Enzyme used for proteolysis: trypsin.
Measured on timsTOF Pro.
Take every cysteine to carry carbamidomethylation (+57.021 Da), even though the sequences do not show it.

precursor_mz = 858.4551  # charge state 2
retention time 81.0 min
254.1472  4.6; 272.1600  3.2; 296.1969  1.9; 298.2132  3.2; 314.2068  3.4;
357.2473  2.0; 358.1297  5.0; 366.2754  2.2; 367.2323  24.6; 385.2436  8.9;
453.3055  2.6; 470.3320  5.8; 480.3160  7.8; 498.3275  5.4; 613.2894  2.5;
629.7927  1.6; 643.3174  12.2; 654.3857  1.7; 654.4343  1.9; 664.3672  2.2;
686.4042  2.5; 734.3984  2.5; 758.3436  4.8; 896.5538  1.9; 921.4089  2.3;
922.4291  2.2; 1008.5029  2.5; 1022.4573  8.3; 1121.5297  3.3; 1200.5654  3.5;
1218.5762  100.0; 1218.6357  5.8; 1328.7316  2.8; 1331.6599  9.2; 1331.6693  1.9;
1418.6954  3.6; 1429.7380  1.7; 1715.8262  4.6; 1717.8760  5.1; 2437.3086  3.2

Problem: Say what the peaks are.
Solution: 296.20 [internal LLS-H2O] | 298.21 [b3] | 314.21 [internal LLS] | 357.25 [a4] | 367.23 [b4-H2O] | 385.24 [b4] | 470.33 [a5] | 480.32 [b5-H2O] | 498.33 [b5] | 643.32 [y5] | 758.34 [y6] | 921.41 [y7] | 1022.46 [y8] | 1121.53 [y9] | 1200.57 [y10-H2O] | 1218.58 [y10] | 1218.64 [b11-H2O] | 1331.66 [y11] | 1418.70 [y12]

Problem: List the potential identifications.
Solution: ALLSLPVTYDYAAYR, probability 99%